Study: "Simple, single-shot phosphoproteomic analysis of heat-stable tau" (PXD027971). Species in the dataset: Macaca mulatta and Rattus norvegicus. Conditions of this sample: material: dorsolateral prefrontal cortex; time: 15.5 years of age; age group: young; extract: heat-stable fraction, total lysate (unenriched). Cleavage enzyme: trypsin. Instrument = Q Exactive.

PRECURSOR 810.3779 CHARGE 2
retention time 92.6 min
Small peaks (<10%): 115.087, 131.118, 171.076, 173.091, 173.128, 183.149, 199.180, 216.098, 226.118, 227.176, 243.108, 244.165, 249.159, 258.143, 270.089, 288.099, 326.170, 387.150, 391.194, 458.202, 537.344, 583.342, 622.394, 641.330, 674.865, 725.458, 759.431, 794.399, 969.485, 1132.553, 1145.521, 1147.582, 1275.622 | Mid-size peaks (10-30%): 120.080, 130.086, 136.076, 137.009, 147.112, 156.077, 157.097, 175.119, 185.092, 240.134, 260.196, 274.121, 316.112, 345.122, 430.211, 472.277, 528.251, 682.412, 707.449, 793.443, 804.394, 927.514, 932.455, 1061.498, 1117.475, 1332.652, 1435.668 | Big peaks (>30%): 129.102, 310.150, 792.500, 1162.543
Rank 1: SPCGLTEQYLHTDR
Conf.: secure
Formula: C68H106N20O24S | Cleavages seen: 11 of 13 | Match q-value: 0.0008 | Order taken from the database: S1-P2, T12-D13
Peak assignments: y1 at 175.119; y3 at 391.194; y4 at 528.251; y5 at 641.330; y6 at 804.394; y7 at 932.455; y8 at 1061.498; y9 at 1162.543; y10 at 1275.622; y11 at 1332.652; y12 at 1435.668; b2 at 185.092; b3 at 288.099; b4 at 345.122; b5 at 458.202; y9-NH3 at 1145.521; b3-H2O at 270.089; a2 at 157.097; a5 at 430.211; internal CGL at 274.121; Imm-Y at 136.076